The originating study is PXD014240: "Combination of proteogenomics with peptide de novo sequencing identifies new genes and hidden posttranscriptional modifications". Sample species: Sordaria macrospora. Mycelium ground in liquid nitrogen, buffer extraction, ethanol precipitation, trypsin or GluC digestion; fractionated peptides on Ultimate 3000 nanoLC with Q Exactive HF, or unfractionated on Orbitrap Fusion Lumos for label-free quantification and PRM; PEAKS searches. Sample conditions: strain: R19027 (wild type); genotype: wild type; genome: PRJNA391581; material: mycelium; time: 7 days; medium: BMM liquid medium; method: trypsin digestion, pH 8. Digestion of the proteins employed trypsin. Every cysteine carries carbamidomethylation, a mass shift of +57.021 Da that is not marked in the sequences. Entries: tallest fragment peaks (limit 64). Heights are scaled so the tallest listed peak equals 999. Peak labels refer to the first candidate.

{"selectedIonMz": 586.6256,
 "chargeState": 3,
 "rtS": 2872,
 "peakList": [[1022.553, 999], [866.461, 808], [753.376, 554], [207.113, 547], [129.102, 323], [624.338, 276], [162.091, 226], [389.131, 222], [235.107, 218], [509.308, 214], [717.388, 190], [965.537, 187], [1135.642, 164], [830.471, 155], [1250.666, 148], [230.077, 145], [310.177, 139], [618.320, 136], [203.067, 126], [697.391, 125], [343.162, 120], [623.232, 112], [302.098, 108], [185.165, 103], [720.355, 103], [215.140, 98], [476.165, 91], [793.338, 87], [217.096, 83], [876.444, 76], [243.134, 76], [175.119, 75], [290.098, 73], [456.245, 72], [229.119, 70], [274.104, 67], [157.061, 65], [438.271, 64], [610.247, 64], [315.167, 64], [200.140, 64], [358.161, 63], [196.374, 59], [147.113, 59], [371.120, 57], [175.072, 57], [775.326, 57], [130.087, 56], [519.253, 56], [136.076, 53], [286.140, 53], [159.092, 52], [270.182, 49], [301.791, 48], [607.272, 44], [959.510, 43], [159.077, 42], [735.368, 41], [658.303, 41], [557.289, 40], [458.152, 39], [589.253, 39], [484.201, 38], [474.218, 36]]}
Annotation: [(147.113, "y1"), (310.177, "y2"), (438.271, "y3"), (509.308, "y4"), (624.338, "y5"), (753.376, "y6"), (866.461, "y7"), (965.537, "y8"), (1022.553, "y9"), (1135.642, "y10"), (1250.666, "y11"), (235.107, "b2"), (623.232, "b6"), (793.338, "b8"), (129.102, "y1-H2O"), (130.087, "y1-NH3"), (735.368, "y6-H2O"), (217.096, "b2-H2O"), (775.326, "b8-H2O"), (207.113, "a2"), (157.061, "internal SS-H2O"), (175.072, "internal SS"), (200.140, "internal AK"), (203.067, "internal SD"), (215.140, "internal IE-CO"), (229.119, "internal DL"), (243.134, "internal IE"), (270.182, "internal LGV"), (274.104, "internal SDA"), (286.140, "internal DLG"), (290.098, "internal SSD"), (302.098, "internal DAD"), (315.167, "internal DAK"), (358.161, "internal IED"), (389.131, "internal SDAD"), (136.076, "Imm-Y")]
Top hit: FSSDADLGVIEDAKYK 0.99
Modified residues: none
Molecular formula: C78H120N18O28
Mass error: +1.7 ppm
Share of listed intensity explained: 74%
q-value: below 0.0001
Source protein: Bet v1-like protein (SMACR_00808, A0A8S8ZYQ9)
Residues: 125-140
Organism: Sordaria macrospora
Neutral mass: 1756.855 Da
Order not fixed by the main ion series: F1-S2, S3-A5
Likely co-fragmented peptide: DNLLVVGTADR (2+, m/z 586.82): y1 175.119, b2 230.077, b3 343.162, b4 456.245, y5 519.253, y6 618.320, y7 717.388, y8 830.471